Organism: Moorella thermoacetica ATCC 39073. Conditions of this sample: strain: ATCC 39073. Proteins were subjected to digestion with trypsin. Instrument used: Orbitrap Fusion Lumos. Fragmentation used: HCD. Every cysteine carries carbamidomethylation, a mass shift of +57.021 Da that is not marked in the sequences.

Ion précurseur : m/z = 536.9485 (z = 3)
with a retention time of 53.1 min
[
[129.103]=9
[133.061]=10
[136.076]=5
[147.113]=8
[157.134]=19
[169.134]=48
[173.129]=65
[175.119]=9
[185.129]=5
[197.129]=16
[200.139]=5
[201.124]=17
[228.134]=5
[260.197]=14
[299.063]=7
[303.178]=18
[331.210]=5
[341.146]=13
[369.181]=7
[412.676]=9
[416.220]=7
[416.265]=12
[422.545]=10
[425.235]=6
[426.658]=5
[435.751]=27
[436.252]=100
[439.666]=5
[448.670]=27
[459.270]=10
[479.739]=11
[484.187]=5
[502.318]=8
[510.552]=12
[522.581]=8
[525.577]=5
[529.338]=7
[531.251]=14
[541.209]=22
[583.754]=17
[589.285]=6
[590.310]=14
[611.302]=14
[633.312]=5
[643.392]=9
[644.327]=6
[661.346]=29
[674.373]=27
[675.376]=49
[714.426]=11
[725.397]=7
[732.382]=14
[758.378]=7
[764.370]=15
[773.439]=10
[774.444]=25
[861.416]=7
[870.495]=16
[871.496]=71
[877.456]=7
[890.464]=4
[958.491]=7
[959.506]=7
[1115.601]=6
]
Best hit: AIGDHGVNIAAMQVGR [good]
Calculated monoisotopic mass: 1607.8202 Da
Intensity explained: 14%
Neutral mass: 1607.824 Da
Specificity: one end was not made by the enzyme
Residues the ladder does not order: A1-I2, G3-H5, G6-V7, V14-G15
Peak identities:
[
[129.103]=9 <?>
[133.061]=10 <?>
[136.076]=5 <?>
[147.113]=8 <?>
[157.134]=19 <a2>
[169.134]=48 <?>
[173.129]=65 <?>
[175.119]=9 <y1>
[185.129]=5 <b2>
[197.129]=16 <?>
[200.139]=5 <?>
[201.124]=17 <?>
[228.134]=5 <?>
[260.197]=14 <?>
[299.063]=7 <?>
[303.178]=18 <?>
[331.210]=5 <y3>
[341.146]=13 <?>
[369.181]=7 <?>
[412.676]=9 <?>
[416.220]=7 <?>
[416.265]=12 <?>
[422.545]=10 <?>
[425.235]=6 <?>
[426.658]=5 <?>
[435.751]=27 <?>
[436.252]=100 <?>
[439.666]=5 <?>
[448.670]=27 <?>
[459.270]=10 <y4>
[479.739]=11 <?>
[484.187]=5 <?>
[502.318]=8 <?>
[510.552]=12 <?>
[522.581]=8 <?>
[525.577]=5 <?>
[529.338]=7 <?>
[531.251]=14 <?>
[541.209]=22 <?>
[583.754]=17 <?>
[589.285]=6 <?>
[590.310]=14 <y5>
[611.302]=14 <?>
[633.312]=5 <?>
[643.392]=9 <?>
[644.327]=6 <?>
[661.346]=29 <y6>
[674.373]=27 <?>
[675.376]=49 <?>
[714.426]=11 <?>
[725.397]=7 <?>
[732.382]=14 <y7>
[758.378]=7 <?>
[764.370]=15 <b8>
[773.439]=10 <?>
[774.444]=25 <?>
[861.416]=7 <?>
[870.495]=16 <?>
[871.496]=71 <?>
[877.456]=7 <b9>
[890.464]=4 <?>
[958.491]=7 <?>
[959.506]=7 <y9>
[1115.601]=6 <y11>
]